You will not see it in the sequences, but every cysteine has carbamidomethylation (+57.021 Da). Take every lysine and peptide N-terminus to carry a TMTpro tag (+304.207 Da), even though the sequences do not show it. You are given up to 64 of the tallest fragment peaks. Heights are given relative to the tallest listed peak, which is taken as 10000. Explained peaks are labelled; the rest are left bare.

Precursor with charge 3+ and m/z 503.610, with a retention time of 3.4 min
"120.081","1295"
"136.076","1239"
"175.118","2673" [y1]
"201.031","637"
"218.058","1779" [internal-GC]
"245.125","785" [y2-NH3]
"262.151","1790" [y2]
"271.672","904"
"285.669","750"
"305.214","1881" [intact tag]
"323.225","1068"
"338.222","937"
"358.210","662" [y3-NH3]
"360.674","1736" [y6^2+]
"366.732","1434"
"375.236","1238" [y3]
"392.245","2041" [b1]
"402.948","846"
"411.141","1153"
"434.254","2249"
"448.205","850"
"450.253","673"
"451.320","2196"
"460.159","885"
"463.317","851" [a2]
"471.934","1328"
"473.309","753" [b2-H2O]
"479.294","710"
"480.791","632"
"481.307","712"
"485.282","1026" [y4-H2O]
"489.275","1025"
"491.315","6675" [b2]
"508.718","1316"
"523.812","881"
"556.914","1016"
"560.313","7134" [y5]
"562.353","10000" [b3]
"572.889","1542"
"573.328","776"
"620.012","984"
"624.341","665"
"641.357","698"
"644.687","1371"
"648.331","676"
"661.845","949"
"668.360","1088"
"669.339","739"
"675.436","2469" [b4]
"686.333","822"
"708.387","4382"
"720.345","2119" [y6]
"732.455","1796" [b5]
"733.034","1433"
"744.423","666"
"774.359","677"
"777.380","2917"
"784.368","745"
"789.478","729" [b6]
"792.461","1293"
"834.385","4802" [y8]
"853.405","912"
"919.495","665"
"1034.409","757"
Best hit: SVALGGCGQLSR
Assignment confidence: confident, 99%
Alternatives: none in contention
Molecular formula: C56[13C]7H110N18[15N]2O20S; Explained intensity: 52%; Backbone bonds with an ion: 10 of 11; Protein match: F-box/LRR-repeat protein 15 (FBXL15, Q9H469); Species: Homo sapiens

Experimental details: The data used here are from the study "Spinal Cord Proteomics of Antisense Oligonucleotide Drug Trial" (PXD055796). The sample was obtained from Homo sapiens. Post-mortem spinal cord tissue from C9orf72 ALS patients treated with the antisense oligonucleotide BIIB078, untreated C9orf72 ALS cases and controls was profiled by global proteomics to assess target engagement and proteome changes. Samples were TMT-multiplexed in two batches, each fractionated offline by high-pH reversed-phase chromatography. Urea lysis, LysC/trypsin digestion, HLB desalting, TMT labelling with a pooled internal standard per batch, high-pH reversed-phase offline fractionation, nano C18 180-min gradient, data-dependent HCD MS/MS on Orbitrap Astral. Conditions of this sample: run type: fraction series; material: spinal cord tissue; extract: high-pH reversed-phase peptide fraction; fraction: 87. The digesting enzyme was trypsin. Precursors were fragmented using HCD; instrument: Orbitrap Astral.